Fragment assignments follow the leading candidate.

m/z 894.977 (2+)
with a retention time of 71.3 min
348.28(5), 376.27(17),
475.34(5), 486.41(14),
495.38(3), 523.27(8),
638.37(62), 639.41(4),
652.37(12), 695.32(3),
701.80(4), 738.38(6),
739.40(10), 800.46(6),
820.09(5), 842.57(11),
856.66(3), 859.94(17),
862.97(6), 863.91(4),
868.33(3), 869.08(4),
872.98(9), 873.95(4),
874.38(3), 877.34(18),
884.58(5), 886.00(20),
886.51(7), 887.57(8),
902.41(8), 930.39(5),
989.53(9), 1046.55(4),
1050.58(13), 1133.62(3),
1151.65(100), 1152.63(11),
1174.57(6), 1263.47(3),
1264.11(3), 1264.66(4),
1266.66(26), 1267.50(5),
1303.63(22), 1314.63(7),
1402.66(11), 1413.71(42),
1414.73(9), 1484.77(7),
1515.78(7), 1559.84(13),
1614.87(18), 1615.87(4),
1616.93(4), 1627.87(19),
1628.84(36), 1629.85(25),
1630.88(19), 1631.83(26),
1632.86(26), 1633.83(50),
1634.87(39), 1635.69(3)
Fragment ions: 486.41 = y4; 800.46 = y7 +GQE; 887.57 = y8 +S; 1050.58 = y9 +Y; 1151.65 = y10 +T; 1266.66 = y11 +D; 1413.71 = y12 +F; 376.27 = b1 +(tmtpro)-A; 523.27 = b2 +F; 638.37 = b3 +D; 739.40 = b4 +T; 902.41 = b5 +Y; 989.53 = b6 +S; 1046.55 = b7 +G; 1174.57 = b8 +Q; 1303.63 = b9 +E; 1402.66 = b10 +V; 1515.78 = b11 +L; 1614.87 = b12 +V; 1133.62 = y10-H2O; 884.58 = b5-H2O; 348.28 = a1; 495.38 = a2; 886.00 = precursor-H2O++; 639.41 = b3 isotope; 1152.63 = y10 isotope; 1267.50 = y11 isotope; 1414.73 = y12 isotope; 1615.87 = b12 isotope
Potential peptides:
* (tmtpro)-AFDTYSGQEVLVR, probability 99%
PTMs: a TMTpro tag on the N-terminus
Monoisotopic mass: 1787.9379 Da
Intensity explained: 53%
Backbone bonds with an ion: 12 of 12
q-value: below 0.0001
Observed mass: 1787.939 Da
Order not fixed by the main ion series: none

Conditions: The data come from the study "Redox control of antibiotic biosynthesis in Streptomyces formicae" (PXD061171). Species: Streptomyces formicae. Sample conditions: material: whole-cell biomass; medium: SFM agar; time: 5 days growth. Protease for the digest: trypsin. Acquired on Orbitrap Eclipse with CID. Low-resolution MS/MS; allow 0.5 m/z on fragment masses.